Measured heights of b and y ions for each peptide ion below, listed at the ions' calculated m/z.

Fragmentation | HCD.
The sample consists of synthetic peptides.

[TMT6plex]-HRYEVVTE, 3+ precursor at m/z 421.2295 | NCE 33
148.060, 45 (y1)
249.108, 19 (y2)
262.169, 6 (b2^2)
343.700, 3 (b3^2)
408.222, 100 (b4^2)
457.756, 67 (b5^2)
507.290, 45 (b6^2)
557.814, 9 (b7^2)
815.436, 9 (b4)
914.505, 13 (b5)

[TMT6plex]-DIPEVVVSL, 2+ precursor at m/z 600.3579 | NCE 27
132.102, 6 (y1)
219.134, 51 (y2)
318.202, 15 (y3)
345.197, 1 (b1)
417.271, 2 (y4)
458.281, 11 (b2)
684.377, 34 (b4)
783.445, 100 (b5)
855.519, 1 (y8)
882.513, 93 (b6)
981.582, 27 (b7)
1068.614, 1 (b8)

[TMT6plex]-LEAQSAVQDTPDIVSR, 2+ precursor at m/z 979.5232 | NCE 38
175.119, 27 (y1)
262.151, 11 (y2)
343.254, 40 (b1)
361.219, 10 (y3)
472.297, 68 (b2)
474.303, 100 (y4)
543.334, 31 (b3)
589.330, 5 (y5)
671.393, 34 (b4)
686.383, 21 (y6)
758.425, 26 (b5)
787.431, 84 (y7)
829.462, 37 (b6)
902.458, 7 (y8)
928.530, 26 (b7)
1030.516, 8 (y9)
1056.589, 8 (b8)
1129.585, 7 (y10)
1171.616, 28 (b9)
1200.622, 6 (y11)
1272.663, 7 (b10)
1287.654, 13 (y12)
1415.713, 5 (y13)
1484.743, 5 (b12)
1486.750, 11 (y14)
1615.792, 6 (y15)
1783.927, 1 (b15)

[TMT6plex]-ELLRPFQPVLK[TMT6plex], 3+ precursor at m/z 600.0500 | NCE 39
343.244, 12 (y4^2)
359.213, 25 (b1)
371.245, 25 (b4^2)
376.276, 50 (y1)
472.297, 31 (b2)
489.360, 50 (y2)
557.335, 19 (b7^2)
585.381, 19 (b3)
588.428, 19 (y3)
605.861, 19 (b8^2)
655.395, 19 (b9^2)
685.481, 100 (y4)
711.937, 12 (b10^2)
720.469, 31 (y10^2)
741.482, 6 (b4)
1057.661, 12 (y7)
1113.662, 12 (b7)

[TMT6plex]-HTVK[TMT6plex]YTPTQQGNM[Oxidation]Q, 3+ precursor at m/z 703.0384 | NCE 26
147.076, 32 (y1)
294.112, 45 (y2)
408.155, 14 (y3)
462.805, 9 (b4^2)
465.176, 14 (y4)
544.337, 18 (b5^2)
567.345, 9 (b3)
593.235, 14 (y5)
594.861, 100 (b6^2)
693.911, 36 (b8^2)
721.293, 5 (y6)
757.940, 73 (b9^2)
821.969, 91 (b10^2)
850.480, 41 (b11^2)
907.502, 86 (b12^2)
919.394, 18 (y8)
981.019, 41 (b13^2)

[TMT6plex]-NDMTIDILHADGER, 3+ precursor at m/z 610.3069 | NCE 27
175.119, 18 (y1)
342.657, 96 (y6^2)
344.213, 2 (b1)
361.183, 30 (y3)
399.199, 28 (y7^2)
455.741, 31 (y8^2)
459.240, 10 (b2)
476.210, 22 (y4)
513.254, 12 (y9^2)
547.247, 65 (y5)
569.796, 5 (y10^2)
590.281, 15 (b3)
641.837, 28 (b9^2)
677.355, 12 (b10^2)
684.306, 100 (y6)
685.840, 5 (y12^2)
691.328, 29 (b4)
734.869, 18 (b11^2)
797.390, 29 (y7)
804.412, 6 (b5)
827.901, 9 (b13^2)
910.474, 5 (y8)
919.439, 70 (b6)
1025.501, 10 (y9)
1032.523, 25 (b7)
1145.607, 20 (b8)

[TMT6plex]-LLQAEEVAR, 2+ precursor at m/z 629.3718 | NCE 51
175.119, 100 (y1)
246.156, 17 (y2)
343.254, 88 (b1)
345.224, 20 (y3)
456.338, 63 (b2)
474.267, 15 (y4)
584.397, 71 (b3)
603.310, 3 (y5)
655.434, 36 (b4)
674.347, 6 (y6)
784.477, 20 (b5)
802.405, 2 (y7)
913.519, 5 (b6)
915.489, 3 (y8)

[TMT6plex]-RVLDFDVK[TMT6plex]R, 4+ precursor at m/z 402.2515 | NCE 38
175.119, 50 (y1)
193.639, 17 (b1^2)
243.174, 5 (b2^2)
266.692, 4 (y2^2)
299.716, 5 (b3^2)
316.226, 77 (y3^2)
357.229, 100 (b4^2)
373.740, 11 (y4^2)
430.763, 10 (b5^2)
447.274, 46 (y5^2)
477.962, 14 (b8^3)
488.277, 91 (b6^2)
504.787, 38 (y6^2)
537.811, 5 (b7^2)
561.329, 10 (y7^2)
598.424, 3 (b3)
610.864, 6 (y8^2)
713.451, 5 (b4)
975.546, 5 (b6)

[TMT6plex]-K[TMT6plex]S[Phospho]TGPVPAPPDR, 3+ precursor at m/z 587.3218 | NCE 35
175.119, 100 (y1)
242.629, 10 (y4^2)
294.218, 20 (b1^2)
326.674, 11 (y6^2)
377.717, 24 (b2^2)
387.199, 4 (y3)
428.241, 8 (b3^2)
456.751, 33 (b4^2)
484.251, 31 (y4)
554.812, 56 (b6^2)
603.338, 2 (b7^2)
638.857, 33 (b8^2)
652.341, 90 (y6)
754.426, 31 (b2)
793.423, 17 (b11^2)
848.462, 32 (y8)
905.484, 18 (y9)
1006.532, 16 (y10)

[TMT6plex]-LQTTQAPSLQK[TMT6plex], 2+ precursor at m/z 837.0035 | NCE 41
343.254, 65 (b1)
376.276, 47 (y1)
471.313, 58 (b2)
504.334, 30 (y2)
572.361, 30 (b3)
617.418, 16 (y3)
673.408, 28 (b4)
704.450, 9 (y4)
801.503, 100 (y5)
872.504, 40 (b6)
1000.599, 3 (y7)
1056.589, 5 (b8)
1101.646, 4 (y8)
1169.673, 2 (b9)
1202.694, 3 (y9)
1297.731, 1 (b10)
1330.753, 1 (y10)

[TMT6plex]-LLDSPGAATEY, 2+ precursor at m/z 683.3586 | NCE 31
182.081, 20 (y1)
311.124, 5 (y2)
343.254, 13 (b1)
412.171, 6 (y3)
456.338, 14 (b2)
571.365, 55 (b3)
658.397, 92 (b4)
708.320, 4 (y7)
812.472, 99 (b6)
883.509, 100 (b7)
954.546, 76 (b8)
1055.593, 31 (b9)
1184.636, 8 (b10)

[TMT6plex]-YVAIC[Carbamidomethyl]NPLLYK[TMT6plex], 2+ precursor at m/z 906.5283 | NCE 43
376.276, 45 (y1)
393.234, 94 (b1)
492.302, 72 (b2)
539.339, 41 (y2)
563.339, 100 (b3)
652.423, 25 (y3)
676.423, 37 (b4)
765.507, 3 (y4)
836.454, 19 (b5)
862.560, 24 (y5)
950.497, 29 (b6)
976.603, 4 (y6)
1047.549, 3 (b7)
1136.634, 4 (y7)
1160.634, 4 (b8)